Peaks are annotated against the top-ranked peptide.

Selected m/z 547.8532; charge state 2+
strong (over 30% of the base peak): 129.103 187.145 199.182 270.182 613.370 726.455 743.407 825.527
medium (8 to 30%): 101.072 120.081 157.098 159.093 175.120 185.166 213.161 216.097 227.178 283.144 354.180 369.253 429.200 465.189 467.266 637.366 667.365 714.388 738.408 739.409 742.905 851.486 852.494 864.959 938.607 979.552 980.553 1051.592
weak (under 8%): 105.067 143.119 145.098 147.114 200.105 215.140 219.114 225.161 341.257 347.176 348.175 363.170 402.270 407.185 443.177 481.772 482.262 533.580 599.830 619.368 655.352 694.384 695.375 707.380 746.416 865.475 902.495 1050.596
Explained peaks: 147.11: y1; 402.27: y4; 613.37: y6; 726.46: y7; 825.53: y8; 938.61: y9; 157.10: b2; 270.18: b3; 369.25: b4; 129.10: a2; 341.26: a4; 283.14: int(PNA); 354.18: int(PNAA); 467.27: int(PNAAL)
Plausible peptides:
1. GVLVIPNAALK	very strong, 99%
Mods: none | Chemical formula: C51H91N13O13 | Monoisotopic mass: 1093.6859 Da | Matched intensity: 40% | Bond coverage: 6 of 10 | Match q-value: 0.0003 | Protein match: Efflux transporter periplasmic adaptor subunit (C3Y92_12565, A0A4P6HLE2) | Protein positions: 342-352 | Precursor neutral mass: 1093.692 Da | Stretches of unproven order: G1-V2, P6-N7, A8-L10

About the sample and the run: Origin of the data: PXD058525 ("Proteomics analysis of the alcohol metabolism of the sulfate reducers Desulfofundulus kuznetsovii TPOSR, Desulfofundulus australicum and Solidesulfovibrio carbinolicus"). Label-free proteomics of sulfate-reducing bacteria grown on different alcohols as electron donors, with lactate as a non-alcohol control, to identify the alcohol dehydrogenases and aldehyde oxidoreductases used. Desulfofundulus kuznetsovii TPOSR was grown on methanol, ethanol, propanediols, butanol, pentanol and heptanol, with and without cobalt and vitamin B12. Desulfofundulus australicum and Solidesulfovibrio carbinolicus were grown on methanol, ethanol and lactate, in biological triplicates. Protein digestion was performed with trypsin. Tandem mass spectra were obtained on Orbitrap Exploris 480 by means of HCD fragmentation.